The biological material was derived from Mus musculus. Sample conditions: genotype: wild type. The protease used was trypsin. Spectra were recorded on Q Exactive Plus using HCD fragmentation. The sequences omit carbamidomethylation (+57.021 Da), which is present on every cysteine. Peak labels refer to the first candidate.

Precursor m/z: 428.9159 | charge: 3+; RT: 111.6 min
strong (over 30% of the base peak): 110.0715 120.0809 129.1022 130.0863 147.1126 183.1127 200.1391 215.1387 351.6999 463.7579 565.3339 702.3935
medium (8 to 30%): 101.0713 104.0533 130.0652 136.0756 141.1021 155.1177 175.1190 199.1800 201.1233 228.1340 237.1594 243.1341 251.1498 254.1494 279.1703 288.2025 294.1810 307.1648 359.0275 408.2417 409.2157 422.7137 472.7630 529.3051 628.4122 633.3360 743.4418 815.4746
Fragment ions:
147.11: y1 +K
294.18: y2 +F
565.33: y5 +GTL
702.39: y6 +H
351.70: y6++
815.47: y7 +I
408.24: y7++
472.76: y8++ +E
529.31: y9++ +L
228.13: b2 +NL
129.10: y1-H2O
130.09: y1-NH3
463.76: y8-H2O++
200.14: a2
215.14: int TL
243.13: int LE
251.15: int IH
409.22: int IHGT
110.07: immonium H
120.08: immonium F
Candidate: NLLEIHGTLFK
Confidence in the match: very strong, 99%
Runners-up: nothing close
Modifications: none | Elemental formula: C60H97N15O16 | Calculated mass: 1283.7238 Da | Mass error: +1.6 ppm | Bond coverage: 7 of 10 | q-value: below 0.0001 | Measured neutral mass: 1283.726 Da | Order not fixed by the main ion series: N1-L2, G7-L9